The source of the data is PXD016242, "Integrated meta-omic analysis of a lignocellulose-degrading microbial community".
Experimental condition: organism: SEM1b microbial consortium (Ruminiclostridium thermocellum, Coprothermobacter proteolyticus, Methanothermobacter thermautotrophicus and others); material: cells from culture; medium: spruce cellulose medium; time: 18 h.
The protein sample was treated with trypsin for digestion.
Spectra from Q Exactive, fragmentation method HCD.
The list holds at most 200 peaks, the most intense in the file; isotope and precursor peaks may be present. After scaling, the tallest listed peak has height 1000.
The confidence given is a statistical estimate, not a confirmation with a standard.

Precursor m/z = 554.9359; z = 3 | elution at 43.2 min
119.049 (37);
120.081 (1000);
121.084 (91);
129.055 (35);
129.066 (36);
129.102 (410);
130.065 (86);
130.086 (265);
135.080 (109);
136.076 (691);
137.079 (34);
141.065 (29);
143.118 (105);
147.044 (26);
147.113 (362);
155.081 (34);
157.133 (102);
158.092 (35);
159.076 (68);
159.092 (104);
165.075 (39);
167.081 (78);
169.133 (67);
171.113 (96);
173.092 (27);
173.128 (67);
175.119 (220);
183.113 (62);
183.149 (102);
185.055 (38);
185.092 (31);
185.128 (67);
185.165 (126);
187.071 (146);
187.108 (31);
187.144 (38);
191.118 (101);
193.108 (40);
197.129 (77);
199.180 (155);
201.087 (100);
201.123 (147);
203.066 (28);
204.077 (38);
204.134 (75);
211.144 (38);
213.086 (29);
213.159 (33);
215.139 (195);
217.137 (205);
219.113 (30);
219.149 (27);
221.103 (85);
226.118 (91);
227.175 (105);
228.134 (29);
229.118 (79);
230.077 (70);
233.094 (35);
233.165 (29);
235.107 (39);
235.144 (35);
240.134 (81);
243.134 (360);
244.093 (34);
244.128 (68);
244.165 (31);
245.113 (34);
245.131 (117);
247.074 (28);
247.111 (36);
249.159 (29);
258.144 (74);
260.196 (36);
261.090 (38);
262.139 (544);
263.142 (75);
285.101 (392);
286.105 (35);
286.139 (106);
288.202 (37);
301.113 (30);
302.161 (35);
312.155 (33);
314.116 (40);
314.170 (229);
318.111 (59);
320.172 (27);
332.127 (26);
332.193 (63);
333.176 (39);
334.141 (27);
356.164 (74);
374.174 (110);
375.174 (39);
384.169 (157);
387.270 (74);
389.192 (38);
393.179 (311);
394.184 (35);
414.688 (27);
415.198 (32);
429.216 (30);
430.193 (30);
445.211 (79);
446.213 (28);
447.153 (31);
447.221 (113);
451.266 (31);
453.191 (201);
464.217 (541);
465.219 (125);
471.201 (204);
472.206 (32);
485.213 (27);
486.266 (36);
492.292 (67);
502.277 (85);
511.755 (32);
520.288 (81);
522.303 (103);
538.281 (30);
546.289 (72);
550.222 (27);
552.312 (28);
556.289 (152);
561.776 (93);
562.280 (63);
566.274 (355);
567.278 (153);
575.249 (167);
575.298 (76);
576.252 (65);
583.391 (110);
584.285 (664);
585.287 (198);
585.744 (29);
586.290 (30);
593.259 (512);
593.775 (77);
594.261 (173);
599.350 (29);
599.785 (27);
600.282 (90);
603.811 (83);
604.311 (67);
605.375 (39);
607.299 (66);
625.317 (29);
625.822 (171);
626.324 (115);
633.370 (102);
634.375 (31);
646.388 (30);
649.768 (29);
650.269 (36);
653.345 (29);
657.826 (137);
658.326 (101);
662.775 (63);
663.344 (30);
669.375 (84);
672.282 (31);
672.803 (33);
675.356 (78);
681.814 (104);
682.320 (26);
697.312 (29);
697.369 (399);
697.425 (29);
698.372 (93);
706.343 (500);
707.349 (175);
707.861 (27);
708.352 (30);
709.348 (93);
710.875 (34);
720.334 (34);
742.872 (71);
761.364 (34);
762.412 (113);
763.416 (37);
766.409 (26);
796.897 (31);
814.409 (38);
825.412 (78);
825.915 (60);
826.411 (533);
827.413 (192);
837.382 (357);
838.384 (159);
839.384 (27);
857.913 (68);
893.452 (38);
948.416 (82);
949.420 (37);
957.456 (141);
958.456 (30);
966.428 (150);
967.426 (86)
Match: HM(+15.99)VSILEMLEAMDK
Assignment confidence: 99%
Error: +1.9 ppm
Share of listed intensity explained: 59%
Bond coverage: 12 of 13
Source protein: FAD-dependent protein C-terminal domain-containing protein (TEPIRE1_2817, F4LV62)
Position in protein: 379-392
Protein's organism: Tepidanaerobacter acetatoxydans
Neutral mass: 1661.786 Da
Matched peaks: 584.285 b5, 262.139 y2, 464.217 y4, 826.411 b7, 593.259 y5, 706.343 y6, 129.102 y1-H2O, 697.369 b6, 285.101 b2, 147.113 y1, 243.134 internal-LE, 837.382 y7, 566.274 b5-H2O, 393.179 y3, 130.086 y1-NH3, 314.170 internal-LEA, 217.137 internal-ML-CO, 471.201 b4, 453.191 b4-H2O, 585.287 b5 13C, 215.139 internal-LE-CO, 827.413 b7 13C, 707.349 y6 13C, 594.261 y5 13C, 575.249 y5-H2O, 838.384 y7 13C, 384.169 b3, 199.180 internal-IL-CO, 567.278 b5-H2O 13C, 556.289 a5, 966.428 y8, 201.123 internal-SI, 957.456 b8, 465.219 y4 13C, 245.131 internal-ML, 762.412 b7-CH4SO, 374.174 internal-LEM, 227.175 internal-IL, 633.370 b6-CH4SO, 201.087 internal-EA, 698.372 b6 13C, 967.426 y8 13C, 221.103 b2-CH4SO, 669.375 a6, 948.416 y8-H2O, 520.288 b5-CH4SO, 445.211 internal-MLEA, 263.142 y2 13C, 356.164 internal-LEM-H2O, 244.128 y2-H2O, 173.128 internal-SI-CO, 576.252 y5-H2O 13C, 183.113 internal-SI-H2O, 318.111 internal-AMD, 314.116 internal-EAM-H2O, 375.174 internal-LEM 13C, 261.090 internal-EM, 893.452 b8-CH4SO, 949.420 y8-H2O 13C, 763.416 b7-CH4SO 13C, 247.111 internal-M(+15.99)V, 394.184 y3 13C, 233.094 internal-EM-CO, 286.105 b2 13C, 245.113 y2-NH3, 472.206 b4 13C, 634.375 b6-CH4SO 13C, 187.108 internal-VS, 447.153 internal-EAMD, 958.456 b8 13C, 708.352 y6 13C2, 586.290 b5 13C2, 247.074 internal-MD, 446.213 internal-MLEA 13C, 839.384 y7 13C2, 320.172 b3-CH4SO, 334.141 internal-M(+15.99)VS, 173.092 internal-EA-CO, 332.127 internal-EAM